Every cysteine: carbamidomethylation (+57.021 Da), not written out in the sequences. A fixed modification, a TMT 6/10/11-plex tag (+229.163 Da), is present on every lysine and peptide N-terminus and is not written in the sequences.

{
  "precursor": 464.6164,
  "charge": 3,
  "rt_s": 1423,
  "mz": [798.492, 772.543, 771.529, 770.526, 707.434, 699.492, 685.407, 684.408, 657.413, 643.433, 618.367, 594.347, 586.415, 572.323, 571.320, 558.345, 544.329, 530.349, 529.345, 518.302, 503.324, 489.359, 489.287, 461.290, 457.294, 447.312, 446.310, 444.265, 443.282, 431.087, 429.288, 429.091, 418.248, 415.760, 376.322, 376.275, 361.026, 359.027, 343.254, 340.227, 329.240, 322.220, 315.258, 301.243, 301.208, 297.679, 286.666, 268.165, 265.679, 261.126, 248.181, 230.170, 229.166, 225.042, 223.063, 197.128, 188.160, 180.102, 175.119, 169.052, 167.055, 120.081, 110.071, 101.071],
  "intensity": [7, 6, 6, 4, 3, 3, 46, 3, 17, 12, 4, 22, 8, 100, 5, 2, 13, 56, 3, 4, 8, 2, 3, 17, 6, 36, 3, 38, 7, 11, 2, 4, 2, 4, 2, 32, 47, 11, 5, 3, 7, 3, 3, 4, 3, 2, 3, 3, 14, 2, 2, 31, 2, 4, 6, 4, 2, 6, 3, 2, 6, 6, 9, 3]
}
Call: VDQIIM(+15.99)AK (prob. 99%)
Precursor mass error: +1.0 ppm; Share of listed intensity explained: 65%; Cleavages seen: 7 of 7; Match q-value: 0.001; Source protein: T-complex protein 1 subunit theta (CCT8, Q6EE31); Position in protein: 521-528; Organism: Gallus gallus; Measured neutral mass: 1390.827 Da; Order not shown by the fragments: none
Peak identities:
* 101.071 = imm. Q
* 230.170 = whole tag
* 261.126 = int(IM(+15.99))
* 265.679 = y3-CH4SO^2
* 297.679 = y3^2
* 301.243 = a1
* 329.240 = b1
* 376.275 = y1
* 443.282 = p-CH4SO^3
* 444.265 = b2
* 447.312 = y2
* 530.349 = y3-CH4SO
* 544.329 = a3
* 572.323 = b3
* 594.347 = y3
* 643.433 = y4-CH4SO
* 657.413 = a4
* 685.407 = b4
* 707.434 = y4
* 798.492 = b5

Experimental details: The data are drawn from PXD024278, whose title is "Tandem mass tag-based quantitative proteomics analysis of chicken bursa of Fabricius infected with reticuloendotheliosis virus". The sample analysed here came from Gallus gallus. Recorded for this sample: strain: specific-pathogen-free chicken; material: bursa of Fabricius; fraction: 8. Peptides were produced with trypsin as the protease. Instrument: Q Exactive Plus (fragmentation by HCD).